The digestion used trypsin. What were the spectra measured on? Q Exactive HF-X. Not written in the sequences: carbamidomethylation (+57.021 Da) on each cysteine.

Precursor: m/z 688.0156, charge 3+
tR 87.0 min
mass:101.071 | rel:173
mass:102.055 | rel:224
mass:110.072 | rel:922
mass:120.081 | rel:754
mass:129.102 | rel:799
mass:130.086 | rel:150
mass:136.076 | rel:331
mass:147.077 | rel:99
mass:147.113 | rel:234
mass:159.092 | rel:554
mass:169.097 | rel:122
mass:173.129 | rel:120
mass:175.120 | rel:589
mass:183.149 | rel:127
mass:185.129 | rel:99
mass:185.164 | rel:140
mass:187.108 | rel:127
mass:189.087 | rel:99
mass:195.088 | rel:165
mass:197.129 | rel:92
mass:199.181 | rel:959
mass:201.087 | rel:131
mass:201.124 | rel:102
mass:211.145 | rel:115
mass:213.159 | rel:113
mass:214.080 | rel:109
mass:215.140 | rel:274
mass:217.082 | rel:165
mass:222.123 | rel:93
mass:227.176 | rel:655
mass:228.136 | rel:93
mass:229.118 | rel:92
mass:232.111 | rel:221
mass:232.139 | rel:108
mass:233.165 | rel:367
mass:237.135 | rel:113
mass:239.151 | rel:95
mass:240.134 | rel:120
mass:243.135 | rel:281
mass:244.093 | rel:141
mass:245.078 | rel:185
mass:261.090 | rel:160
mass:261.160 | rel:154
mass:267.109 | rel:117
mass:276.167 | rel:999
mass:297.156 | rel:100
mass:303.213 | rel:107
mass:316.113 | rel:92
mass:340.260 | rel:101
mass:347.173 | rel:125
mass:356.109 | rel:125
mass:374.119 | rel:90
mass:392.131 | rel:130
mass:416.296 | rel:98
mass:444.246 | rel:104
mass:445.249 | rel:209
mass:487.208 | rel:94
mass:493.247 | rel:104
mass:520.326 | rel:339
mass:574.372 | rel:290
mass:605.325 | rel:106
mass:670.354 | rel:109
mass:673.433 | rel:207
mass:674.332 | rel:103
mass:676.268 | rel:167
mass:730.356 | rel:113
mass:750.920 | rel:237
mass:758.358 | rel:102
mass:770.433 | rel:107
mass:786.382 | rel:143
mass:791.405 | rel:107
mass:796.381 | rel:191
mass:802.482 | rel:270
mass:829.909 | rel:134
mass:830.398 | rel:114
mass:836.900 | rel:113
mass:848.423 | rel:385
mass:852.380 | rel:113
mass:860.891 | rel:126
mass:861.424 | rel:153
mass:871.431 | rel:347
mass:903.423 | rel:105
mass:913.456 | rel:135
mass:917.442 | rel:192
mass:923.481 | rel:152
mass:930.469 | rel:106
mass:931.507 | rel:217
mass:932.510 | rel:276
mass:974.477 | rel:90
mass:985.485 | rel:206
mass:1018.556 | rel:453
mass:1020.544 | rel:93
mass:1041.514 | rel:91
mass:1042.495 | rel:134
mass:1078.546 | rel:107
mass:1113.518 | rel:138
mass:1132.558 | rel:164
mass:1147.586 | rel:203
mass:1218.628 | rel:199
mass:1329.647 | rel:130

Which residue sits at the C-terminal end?
Arginine (R)

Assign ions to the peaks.
y1 +R 175.120 | y2 +T 276.167 | y5 +LTD 605.325 | y6 +W 791.405 | y7 +G 848.423 | y8 +H 985.485 | y8^2 493.247 | y9 +F 1132.558 | y13^2 730.356 | y15^2 +AQ 829.909 | y16^2 +F 903.423 | b9 930.469 | b2-H2O 239.151 | b2-NH3 240.134 | b2-H2O^2 120.081 | b9-NH3 913.456 | int QFA 347.173 | Imm-Q 101.071 | Imm-H 110.072 | Imm-W 159.092

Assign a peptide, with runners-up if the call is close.
KQFAQAANAFHGWLTDTR [near certain]

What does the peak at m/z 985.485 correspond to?
The signal at m/z 985.485 corresponds to y8, namely the last 8 residues (HGWLTDTR), charge 1+.